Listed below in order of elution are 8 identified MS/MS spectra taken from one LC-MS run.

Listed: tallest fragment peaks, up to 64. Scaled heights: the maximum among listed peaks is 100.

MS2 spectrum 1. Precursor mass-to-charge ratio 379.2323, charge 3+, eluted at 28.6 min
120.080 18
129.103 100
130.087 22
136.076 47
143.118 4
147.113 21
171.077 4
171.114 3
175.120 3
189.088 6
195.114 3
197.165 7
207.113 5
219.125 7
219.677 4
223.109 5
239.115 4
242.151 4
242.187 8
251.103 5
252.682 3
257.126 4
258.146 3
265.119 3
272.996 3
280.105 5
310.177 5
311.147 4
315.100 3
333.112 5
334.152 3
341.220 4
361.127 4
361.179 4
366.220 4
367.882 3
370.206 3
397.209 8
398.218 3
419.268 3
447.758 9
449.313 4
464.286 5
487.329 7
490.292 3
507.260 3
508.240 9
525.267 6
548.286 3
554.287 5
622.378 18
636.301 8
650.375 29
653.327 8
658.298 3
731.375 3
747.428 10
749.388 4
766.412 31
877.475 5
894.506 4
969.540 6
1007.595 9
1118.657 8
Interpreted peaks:
147.113	y1 +K
310.177	y2 +Y
397.209	y3 +S
525.267	y4 +Q
653.327	y5 +Q
766.412	y6 +I
894.506	y7 +K
447.758	y7^2
1007.595	y8 +L
242.187	b2 +KL
129.103	y1-H2O
130.087	y1-NH3
507.260	y4-H2O
508.240	y4-NH3
636.301	y5-NH3
749.388	y6-NH3
877.475	y7-NH3
136.076	imm(Y)
Possible sequences:
* KLKIQQSYK 99%

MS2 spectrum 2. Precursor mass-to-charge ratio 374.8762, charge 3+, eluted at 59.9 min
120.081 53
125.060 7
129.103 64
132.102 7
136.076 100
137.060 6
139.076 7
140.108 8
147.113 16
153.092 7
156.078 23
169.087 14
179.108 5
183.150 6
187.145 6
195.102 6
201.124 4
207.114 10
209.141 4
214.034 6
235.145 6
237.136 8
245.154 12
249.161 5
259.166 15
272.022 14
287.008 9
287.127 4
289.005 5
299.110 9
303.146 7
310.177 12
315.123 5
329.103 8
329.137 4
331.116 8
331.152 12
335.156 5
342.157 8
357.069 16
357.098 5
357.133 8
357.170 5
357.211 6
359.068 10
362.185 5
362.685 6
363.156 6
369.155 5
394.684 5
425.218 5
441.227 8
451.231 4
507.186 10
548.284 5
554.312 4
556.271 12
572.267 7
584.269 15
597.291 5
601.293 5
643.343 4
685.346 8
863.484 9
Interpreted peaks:
147.113	y1 +K
310.177	y2 +Y
863.484	y7
601.293	b5
129.103	y1-H2O
584.269	b5-NH3
342.157	internal-GFH
441.227	internal-GFHV
120.081	imm(F)
136.076	imm(Y)
Possible sequences:
* KMGFHVIYK 95%

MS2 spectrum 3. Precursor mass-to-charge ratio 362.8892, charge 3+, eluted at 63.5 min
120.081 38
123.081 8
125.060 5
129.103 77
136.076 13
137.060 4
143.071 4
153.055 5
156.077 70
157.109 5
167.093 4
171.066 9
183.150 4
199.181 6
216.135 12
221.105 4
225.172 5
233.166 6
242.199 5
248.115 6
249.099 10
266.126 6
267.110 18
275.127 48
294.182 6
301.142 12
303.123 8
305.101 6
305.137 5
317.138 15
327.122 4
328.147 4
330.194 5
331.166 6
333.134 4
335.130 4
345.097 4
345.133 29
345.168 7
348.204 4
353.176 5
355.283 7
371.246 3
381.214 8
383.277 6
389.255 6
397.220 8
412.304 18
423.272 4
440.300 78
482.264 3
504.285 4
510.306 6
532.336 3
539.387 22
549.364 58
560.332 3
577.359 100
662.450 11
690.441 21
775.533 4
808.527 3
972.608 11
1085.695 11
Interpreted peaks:
156.077	y1 +H
397.220	y3 +LQ
510.306	y4 +L
383.277	b3 +RLL
440.300	b4 +G
577.359	b5 +H
690.441	b6 +L
266.126	y2-H2O
267.110	y2-NH3
423.272	b4-NH3
560.332	b5-NH3
242.199	a2
355.283	a3
412.304	a4
549.364	a5
662.450	a6
Possible sequences:
* RLLGHLLQH 99%

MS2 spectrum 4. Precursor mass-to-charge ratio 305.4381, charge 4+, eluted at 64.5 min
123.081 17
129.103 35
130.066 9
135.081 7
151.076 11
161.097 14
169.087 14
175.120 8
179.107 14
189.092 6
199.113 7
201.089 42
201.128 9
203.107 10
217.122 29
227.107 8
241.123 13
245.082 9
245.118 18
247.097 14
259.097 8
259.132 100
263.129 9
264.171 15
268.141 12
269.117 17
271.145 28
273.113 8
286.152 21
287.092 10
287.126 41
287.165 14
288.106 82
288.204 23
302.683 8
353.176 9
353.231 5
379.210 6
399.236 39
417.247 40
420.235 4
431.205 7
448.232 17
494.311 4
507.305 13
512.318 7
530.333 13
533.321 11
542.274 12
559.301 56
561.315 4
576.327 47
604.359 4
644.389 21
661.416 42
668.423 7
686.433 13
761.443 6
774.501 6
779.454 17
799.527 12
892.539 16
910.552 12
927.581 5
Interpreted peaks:
288.204	y2 +RL
417.247	y3 +E
530.333	y4 +L
799.527	y6 +RI
927.581	y7 +Q
576.327	b4
399.236	y3-H2O
512.318	y4-H2O
910.552	y7-NH3
559.301	b4-NH3
264.171	a2
448.232	internal-YQR
561.315	internal-YQRI
Possible sequences:
* KYQRILERL 99%

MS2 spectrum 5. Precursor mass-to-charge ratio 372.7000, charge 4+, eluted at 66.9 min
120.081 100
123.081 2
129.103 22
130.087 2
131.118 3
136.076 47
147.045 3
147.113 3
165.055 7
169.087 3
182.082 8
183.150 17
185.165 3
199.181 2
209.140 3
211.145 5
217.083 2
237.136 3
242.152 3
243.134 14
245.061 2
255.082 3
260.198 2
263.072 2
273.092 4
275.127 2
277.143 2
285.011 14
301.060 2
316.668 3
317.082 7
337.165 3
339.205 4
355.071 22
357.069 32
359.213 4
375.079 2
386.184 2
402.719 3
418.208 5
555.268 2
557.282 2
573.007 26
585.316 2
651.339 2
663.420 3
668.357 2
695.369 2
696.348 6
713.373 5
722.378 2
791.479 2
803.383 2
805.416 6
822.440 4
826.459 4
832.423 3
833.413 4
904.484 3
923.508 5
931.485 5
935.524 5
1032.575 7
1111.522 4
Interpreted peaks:
182.082	y1 +Y
418.208	y3 +HV
555.268	y4 +H
803.383	y6 +TF
931.485	y7 +K
557.282	y9-NH3^2
339.205	internal-PIQ
386.184	internal-TFH
120.081	imm(F)
136.076	imm(Y)
Possible sequences:
* FPIQAKTFHHVY 90%

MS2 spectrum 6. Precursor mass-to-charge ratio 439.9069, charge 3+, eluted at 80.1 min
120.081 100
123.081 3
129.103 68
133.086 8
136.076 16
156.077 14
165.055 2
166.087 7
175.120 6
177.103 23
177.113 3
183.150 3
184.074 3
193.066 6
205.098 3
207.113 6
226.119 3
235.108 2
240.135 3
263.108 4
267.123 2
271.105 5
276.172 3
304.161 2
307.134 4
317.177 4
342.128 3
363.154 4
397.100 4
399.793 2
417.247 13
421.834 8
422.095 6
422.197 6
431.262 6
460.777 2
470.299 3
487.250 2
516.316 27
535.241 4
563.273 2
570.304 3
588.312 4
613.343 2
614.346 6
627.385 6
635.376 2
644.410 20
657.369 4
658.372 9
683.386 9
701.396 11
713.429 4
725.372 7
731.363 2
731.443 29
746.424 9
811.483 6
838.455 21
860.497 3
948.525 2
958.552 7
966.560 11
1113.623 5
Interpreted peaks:
156.077	y1 +H
271.105	y2 +D
725.372	y6
838.455	y7 +I
966.560	y8 +K
1113.623	y9 +F
205.098	b2 +GF
177.103	a2
120.081	imm(F)
Possible sequences:
* GFFKILRGQDH 99%

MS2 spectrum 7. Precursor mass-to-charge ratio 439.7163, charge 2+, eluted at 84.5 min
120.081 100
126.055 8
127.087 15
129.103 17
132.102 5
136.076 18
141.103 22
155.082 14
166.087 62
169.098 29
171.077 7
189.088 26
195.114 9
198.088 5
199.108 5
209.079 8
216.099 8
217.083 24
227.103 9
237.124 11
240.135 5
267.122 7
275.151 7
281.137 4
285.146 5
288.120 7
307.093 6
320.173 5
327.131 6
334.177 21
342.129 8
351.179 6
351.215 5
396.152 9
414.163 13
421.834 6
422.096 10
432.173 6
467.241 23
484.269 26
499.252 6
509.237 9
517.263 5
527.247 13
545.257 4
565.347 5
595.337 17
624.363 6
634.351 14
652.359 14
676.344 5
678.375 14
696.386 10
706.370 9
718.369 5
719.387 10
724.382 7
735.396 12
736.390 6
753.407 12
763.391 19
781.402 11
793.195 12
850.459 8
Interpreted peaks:
166.087	y1 +F
237.124	y2 +A
334.177	y3 +P
217.083	b2 +SE
288.120	b3 +A
432.173	b5 +GS
545.257	b6 +L
327.131	b4-H2O
414.163	b5-H2O
527.247	b6-H2O
189.088	a2
517.263	a6
198.088	internal-AGS-H2O
216.099	internal-AGS
120.081	imm(F)
Possible sequences:
* SEAGSLPAF 99%

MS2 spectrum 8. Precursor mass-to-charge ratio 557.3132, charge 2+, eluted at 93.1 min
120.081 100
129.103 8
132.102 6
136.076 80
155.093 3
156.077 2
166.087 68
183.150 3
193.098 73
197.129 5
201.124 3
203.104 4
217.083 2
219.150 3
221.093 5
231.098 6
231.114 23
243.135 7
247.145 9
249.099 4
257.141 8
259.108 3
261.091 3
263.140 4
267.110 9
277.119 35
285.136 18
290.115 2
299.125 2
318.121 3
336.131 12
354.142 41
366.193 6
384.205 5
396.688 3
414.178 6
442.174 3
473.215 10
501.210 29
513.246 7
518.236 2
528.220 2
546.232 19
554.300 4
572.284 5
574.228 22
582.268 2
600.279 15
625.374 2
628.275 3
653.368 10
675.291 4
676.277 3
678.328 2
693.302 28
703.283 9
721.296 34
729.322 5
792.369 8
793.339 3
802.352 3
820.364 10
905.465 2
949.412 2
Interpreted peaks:
132.102	y1 +L
554.300	b4
653.368	b5 +V
243.135	y2-H2O
625.374	a5
136.076	imm(Y)
Possible sequences:
* KYVYVVTEL 90%

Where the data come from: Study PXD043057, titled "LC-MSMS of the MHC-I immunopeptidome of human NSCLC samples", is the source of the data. The sample was sourced from Homo sapiens. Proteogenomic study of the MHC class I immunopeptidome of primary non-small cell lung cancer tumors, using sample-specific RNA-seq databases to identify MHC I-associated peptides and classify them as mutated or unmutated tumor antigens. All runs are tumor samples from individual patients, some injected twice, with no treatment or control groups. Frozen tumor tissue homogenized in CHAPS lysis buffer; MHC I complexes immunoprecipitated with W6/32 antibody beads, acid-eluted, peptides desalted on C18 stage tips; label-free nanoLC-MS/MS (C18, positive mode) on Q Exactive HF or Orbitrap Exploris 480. Sample details: material: lung tumor tissue; clinical group: non-small cell lung carcinoma; extract: MHC class I immunoprecipitation (W6/32), eluted peptides. Peptides analyzed as is, no protease digest.